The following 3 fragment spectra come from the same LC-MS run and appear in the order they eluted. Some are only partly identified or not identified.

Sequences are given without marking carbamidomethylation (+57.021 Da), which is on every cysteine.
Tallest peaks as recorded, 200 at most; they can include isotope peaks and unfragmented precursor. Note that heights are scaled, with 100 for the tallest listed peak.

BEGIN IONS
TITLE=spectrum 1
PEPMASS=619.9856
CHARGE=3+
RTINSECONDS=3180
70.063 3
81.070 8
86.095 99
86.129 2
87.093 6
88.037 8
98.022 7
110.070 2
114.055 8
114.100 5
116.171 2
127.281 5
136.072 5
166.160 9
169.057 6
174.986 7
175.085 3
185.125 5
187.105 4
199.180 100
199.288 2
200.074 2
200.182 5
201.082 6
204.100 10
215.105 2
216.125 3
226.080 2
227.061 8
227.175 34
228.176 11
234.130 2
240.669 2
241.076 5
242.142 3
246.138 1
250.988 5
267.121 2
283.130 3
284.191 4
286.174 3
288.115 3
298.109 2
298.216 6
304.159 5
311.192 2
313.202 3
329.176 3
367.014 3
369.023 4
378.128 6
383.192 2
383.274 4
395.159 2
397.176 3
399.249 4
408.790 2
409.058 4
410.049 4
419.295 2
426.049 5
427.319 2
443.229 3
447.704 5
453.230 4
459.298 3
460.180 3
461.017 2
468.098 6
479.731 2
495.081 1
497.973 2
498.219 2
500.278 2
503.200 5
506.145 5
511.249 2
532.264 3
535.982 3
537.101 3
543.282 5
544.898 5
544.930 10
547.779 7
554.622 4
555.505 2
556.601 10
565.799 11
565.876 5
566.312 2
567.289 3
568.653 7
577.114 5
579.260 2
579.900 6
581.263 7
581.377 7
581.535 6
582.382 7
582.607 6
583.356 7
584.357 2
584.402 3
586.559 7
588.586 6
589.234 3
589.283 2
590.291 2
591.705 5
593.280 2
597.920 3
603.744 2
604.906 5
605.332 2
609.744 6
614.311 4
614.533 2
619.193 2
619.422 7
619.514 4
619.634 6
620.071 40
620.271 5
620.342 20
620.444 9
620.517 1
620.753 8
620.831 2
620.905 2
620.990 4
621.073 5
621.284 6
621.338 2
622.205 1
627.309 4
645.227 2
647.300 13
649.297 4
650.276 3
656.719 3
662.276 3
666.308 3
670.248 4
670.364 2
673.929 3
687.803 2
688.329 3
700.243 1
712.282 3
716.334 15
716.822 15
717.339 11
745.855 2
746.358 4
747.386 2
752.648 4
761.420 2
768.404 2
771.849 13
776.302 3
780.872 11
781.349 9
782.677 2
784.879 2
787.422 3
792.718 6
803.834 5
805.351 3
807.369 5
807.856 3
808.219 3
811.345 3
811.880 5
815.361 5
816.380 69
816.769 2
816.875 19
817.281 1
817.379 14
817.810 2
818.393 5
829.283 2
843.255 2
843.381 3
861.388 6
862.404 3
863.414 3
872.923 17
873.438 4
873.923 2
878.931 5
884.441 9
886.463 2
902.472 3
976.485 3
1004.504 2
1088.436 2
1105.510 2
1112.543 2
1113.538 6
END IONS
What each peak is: 86.10 imm. L/I, 199.18 a2, 200.18 a2+i, 215.11 internal DV, 227.18 b2, 228.18 b2+i, 298.22 b3, 443.23 y3-NH3, 565.80 y9^2, 614.31 precursor-NH3^3, 670.36 y5-H2O, 716.33 y12^2, 771.85 y13-H2O^2, 780.87 y13^2, 807.37 y14-H2O^2, 807.86 y14-NH3^2, 816.38 y14^2, 816.88 y14^2+i, 817.38 y14^2+2i, 872.92 y15^2, 884.44 y7-H2O, 902.47 y7, 1113.54 y9-NH3
Likeliest peptide: IIAEGEDIDVDEVERR, probability 50%

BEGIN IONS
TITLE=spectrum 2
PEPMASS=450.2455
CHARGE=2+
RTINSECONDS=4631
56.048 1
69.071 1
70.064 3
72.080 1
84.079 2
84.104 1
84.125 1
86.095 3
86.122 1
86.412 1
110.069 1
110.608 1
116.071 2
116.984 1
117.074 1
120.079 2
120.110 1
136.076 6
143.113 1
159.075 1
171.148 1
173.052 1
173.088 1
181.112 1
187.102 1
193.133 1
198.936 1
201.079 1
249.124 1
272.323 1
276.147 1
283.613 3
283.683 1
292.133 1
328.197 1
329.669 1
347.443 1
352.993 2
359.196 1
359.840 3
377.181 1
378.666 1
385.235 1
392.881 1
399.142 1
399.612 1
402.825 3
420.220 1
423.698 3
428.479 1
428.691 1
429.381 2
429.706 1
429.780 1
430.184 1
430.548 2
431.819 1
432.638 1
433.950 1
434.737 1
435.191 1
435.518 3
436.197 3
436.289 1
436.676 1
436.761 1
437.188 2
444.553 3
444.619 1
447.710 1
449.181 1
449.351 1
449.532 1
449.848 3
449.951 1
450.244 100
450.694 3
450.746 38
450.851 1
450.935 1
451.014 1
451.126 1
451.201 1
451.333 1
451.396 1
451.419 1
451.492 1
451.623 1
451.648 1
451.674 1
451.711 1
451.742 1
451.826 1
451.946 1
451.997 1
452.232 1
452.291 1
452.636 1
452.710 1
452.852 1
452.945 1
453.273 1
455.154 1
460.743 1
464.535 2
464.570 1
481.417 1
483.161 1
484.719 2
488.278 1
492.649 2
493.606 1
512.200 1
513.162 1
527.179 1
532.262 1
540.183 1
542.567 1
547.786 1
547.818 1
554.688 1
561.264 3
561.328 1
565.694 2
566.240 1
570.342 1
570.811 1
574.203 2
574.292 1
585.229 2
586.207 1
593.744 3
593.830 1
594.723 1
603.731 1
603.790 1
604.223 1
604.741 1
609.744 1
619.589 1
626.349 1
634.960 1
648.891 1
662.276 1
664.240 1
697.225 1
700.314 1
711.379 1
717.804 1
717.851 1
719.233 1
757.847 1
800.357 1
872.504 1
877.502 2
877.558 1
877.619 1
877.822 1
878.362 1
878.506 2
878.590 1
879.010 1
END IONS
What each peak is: none made
Likeliest peptide: none found

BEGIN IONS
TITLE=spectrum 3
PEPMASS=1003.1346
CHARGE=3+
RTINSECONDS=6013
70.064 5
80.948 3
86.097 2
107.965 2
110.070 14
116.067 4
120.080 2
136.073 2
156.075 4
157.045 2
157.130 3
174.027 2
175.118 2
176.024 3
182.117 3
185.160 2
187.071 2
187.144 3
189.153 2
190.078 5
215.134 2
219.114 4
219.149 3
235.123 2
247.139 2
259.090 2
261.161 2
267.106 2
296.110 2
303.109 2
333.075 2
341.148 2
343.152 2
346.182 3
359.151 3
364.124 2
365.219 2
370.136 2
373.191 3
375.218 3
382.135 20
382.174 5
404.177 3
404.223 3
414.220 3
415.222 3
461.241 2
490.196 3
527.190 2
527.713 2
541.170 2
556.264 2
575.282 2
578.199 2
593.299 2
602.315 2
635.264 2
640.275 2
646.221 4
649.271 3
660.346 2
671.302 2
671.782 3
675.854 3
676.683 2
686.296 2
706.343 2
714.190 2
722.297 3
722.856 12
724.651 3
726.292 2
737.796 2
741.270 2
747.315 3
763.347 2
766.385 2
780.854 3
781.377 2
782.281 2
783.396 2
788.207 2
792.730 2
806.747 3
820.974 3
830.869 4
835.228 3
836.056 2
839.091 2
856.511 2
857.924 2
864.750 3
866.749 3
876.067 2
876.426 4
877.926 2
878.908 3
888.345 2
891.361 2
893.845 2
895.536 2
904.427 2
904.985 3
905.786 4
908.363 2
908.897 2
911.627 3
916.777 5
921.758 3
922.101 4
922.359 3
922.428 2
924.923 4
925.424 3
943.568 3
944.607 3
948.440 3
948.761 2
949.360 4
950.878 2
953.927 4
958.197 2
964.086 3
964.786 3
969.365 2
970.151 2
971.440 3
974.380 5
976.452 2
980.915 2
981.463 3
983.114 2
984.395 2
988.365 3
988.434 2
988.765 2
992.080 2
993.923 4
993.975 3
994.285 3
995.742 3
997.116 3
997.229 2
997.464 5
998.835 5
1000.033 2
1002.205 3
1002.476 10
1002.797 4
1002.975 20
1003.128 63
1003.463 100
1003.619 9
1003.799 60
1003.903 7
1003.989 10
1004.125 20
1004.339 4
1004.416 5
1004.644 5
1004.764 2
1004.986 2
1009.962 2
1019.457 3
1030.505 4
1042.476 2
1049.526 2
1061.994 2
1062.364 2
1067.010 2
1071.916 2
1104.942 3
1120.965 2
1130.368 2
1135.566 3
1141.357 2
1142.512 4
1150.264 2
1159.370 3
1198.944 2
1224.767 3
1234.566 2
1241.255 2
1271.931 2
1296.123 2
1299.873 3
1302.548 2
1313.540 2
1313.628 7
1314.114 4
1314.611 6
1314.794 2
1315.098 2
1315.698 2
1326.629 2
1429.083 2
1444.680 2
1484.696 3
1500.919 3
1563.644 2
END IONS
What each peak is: 70.06 imm. P, 86.10 imm. L/I, 110.07 imm. H, 120.08 imm. F, 175.12 y1, 364.12 b3-H2O, 382.14 b3, 722.86 y12^2, 830.87 b15^2, 876.43 y7, 888.35 b7, 964.79 y25^3, 997.12 precursor-H2O^3, 997.46 precursor-NH3^3, 1003.13 precursor^3, 1003.46 precursor^3+i, 1003.80 precursor^3+2i, 1234.57 y10, 1313.63 y23^2
Likeliest peptide: DEHPDFFIGFGSVDPLKDDCVEEAIR, probability 60%

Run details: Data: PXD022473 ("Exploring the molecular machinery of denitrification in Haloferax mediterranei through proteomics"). The sample is from Haloferax mediterranei ATCC 33500. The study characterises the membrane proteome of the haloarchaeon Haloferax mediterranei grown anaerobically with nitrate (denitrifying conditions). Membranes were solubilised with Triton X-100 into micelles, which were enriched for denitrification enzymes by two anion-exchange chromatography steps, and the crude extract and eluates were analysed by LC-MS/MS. The sample: strain: R-4 (ATCC 33500); material: membrane fraction (detergent micelles); genotype: wild type; treatment: anaerobic with 50 mM nitrate (denitrifying); time: 6 days anaerobic incubation; medium: 20% salt water with 0.5% yeast extract; extract: Triton X-100 solubilised membrane proteins; method: reversed-phase peptide LC, positive ESI QTOF, Auto MS/MS. Peptides were produced with trypsin as the protease. Fragmentation used: CID.